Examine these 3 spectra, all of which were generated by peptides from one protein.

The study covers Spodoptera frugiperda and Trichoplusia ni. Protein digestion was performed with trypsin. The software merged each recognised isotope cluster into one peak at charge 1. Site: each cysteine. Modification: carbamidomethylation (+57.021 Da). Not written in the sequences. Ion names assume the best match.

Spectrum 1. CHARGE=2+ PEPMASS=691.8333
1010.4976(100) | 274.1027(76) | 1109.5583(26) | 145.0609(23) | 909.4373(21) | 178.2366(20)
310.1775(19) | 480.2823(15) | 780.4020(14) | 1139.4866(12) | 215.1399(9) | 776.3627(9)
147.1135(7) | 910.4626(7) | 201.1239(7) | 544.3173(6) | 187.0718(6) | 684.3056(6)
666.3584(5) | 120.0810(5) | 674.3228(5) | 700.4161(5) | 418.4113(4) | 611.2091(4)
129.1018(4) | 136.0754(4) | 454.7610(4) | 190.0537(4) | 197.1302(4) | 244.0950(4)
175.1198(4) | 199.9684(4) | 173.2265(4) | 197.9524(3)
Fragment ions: 147.11 -> y1 +K, 310.18 -> y2 +Y, 480.28 -> y4 +GI, 666.36 -> y5 +W, 780.40 -> y6 +N, 909.44 -> y7 +E, 1010.50 -> y8 +T, 1109.56 -> y9 +V, 145.06 -> b2 +SG, 274.10 -> b3 +E, 129.10 -> y1-H2O, 187.07 -> internal GE, 201.12 -> internal VT, 244.10 -> internal EN, 136.08 -> Imm-Y
Shortlist:
- SGEVTENWGIYK (confidence 99%)

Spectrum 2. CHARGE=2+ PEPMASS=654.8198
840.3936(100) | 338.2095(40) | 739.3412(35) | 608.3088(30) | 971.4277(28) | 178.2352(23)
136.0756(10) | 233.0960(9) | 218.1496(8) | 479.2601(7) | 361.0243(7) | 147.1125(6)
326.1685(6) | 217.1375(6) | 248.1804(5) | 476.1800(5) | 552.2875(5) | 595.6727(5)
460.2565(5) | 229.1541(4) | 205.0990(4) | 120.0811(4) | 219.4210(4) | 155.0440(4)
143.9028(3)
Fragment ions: 147.11 -> y1 +K, 218.15 -> y2 +A, 479.26 -> y4 +NF, 608.31 -> y5 +E, 739.34 -> y6 +M, 840.39 -> y7 +T, 971.43 -> y8 +M, 338.21 -> b3 +(pyro)-QLL, 552.29 -> b5-H2O, 205.10 -> internal MT-CO, 233.10 -> internal MT, 476.18 -> internal TMEN, 120.08 -> Imm-F
Shortlist:
- (pyro)-QLLMTMENFAK (confidence 99%)

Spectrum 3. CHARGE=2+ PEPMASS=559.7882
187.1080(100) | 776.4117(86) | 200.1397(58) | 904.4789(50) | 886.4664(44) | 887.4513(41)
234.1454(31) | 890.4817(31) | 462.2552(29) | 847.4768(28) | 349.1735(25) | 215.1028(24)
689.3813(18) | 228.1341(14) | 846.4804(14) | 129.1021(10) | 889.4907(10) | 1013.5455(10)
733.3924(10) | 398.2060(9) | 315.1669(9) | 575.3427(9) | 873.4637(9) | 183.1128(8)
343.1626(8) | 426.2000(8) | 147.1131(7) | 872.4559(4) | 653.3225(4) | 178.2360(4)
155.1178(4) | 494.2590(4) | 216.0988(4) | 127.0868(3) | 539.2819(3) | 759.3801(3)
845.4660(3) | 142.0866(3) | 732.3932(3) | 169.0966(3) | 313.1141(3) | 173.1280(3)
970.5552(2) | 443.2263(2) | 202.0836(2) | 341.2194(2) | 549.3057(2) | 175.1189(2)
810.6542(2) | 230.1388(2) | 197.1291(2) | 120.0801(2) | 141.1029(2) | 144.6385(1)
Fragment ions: 147.11 -> y1 +K, 234.15 -> y2 +S, 349.17 -> y3 +D, 462.26 -> y4 +L, 575.34 -> y5 +I, 689.38 -> y6 +N, 776.41 -> y7 +S, 904.48 -> y8 +Q, 215.10 -> b2 +DV, 343.16 -> b3 +Q, 129.10 -> y1-H2O, 759.38 -> y7-NH3, 886.47 -> y8-H2O, 887.45 -> y8-NH3, 187.11 -> a2, 315.17 -> a3, 200.14 -> internal VQ-CO, 202.08 -> internal SN, 216.10 -> internal QS, 228.13 -> internal VQ, 341.22 -> internal NIL, 443.23 -> internal QSNI
Shortlist:
- DVQSNILDSK (confidence 99%)

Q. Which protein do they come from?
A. Uncharacterized protein LOC113494697 (LOC113494697, A0A7E5VL53, Trichoplusia ni).